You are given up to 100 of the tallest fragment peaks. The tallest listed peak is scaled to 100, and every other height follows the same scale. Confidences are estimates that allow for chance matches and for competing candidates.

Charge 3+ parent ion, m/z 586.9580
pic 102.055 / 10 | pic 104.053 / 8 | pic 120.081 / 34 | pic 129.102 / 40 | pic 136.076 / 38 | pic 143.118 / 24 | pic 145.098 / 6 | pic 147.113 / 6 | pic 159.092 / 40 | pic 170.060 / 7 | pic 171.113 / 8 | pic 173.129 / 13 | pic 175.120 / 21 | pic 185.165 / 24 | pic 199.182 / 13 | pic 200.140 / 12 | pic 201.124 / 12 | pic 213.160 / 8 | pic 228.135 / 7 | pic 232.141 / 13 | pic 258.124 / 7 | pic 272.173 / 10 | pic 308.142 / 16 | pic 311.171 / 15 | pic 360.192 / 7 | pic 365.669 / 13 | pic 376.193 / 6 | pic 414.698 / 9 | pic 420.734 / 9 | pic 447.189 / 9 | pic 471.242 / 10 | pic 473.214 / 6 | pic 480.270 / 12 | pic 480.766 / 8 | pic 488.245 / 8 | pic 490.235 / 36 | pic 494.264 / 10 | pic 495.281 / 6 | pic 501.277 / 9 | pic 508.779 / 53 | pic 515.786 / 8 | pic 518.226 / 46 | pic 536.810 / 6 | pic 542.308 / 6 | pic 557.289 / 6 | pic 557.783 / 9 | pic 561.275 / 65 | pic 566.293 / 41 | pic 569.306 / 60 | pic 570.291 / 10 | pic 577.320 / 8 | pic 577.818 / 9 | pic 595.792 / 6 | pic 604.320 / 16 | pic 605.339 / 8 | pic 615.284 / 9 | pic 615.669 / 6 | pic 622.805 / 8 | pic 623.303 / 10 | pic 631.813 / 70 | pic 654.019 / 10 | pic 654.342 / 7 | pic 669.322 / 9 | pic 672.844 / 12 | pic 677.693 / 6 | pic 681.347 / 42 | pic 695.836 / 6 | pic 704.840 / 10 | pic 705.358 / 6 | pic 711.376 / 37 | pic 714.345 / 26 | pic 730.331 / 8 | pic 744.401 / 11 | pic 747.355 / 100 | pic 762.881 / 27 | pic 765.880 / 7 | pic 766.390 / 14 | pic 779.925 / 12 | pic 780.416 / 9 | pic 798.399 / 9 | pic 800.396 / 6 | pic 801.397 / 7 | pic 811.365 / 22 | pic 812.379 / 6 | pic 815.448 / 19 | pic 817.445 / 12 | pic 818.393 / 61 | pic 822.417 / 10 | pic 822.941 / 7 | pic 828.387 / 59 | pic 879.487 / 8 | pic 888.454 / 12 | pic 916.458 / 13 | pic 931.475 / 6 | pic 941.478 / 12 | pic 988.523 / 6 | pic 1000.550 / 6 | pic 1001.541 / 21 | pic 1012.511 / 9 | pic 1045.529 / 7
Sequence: PGYEAPVNIAWANSNR
Conf.: 99%
Modifications: none | Precursor mass error: +2.1 ppm | Bonds covered: 11 of 15 | Source protein: Glutamine synthetase (glnA, O59648) | Taxon: Methanococcus maripaludis | Observed mass: 1757.852 Da | Cleavage: one end was not made by the enzyme | Stretches of unproven order: P1-E4, S14-N15
Annotation:
102.055 imm E
136.076 imm Y
159.092 imm W
175.120 y1
311.171 internal-PVN
365.669 y6-NH3++
376.193 y3
447.189 b4
473.214 y4-NH3
490.235 y4
518.226 b5
561.275 y5
615.284 b6
714.345 b7
730.331 y6-NH3
747.355 y6
800.396 a8
811.365 b8-NH3
818.393 y7
828.387 b8
931.475 y8
941.478 b9
1012.511 b10
1045.529 y9

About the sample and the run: Species listed for the study: Nitratidesulfovibrio vulgaris str. Hildenborough and Methanococcus maripaludis S2. Recorded for this sample: treatment: monoculture; material: whole cells; medium: CCMA medium, anaerobic, 37 °C; time: stationary phase. Enzymatic digestion was performed using trypsin. Run on Orbitrap Exploris 480, fragmented with HCD.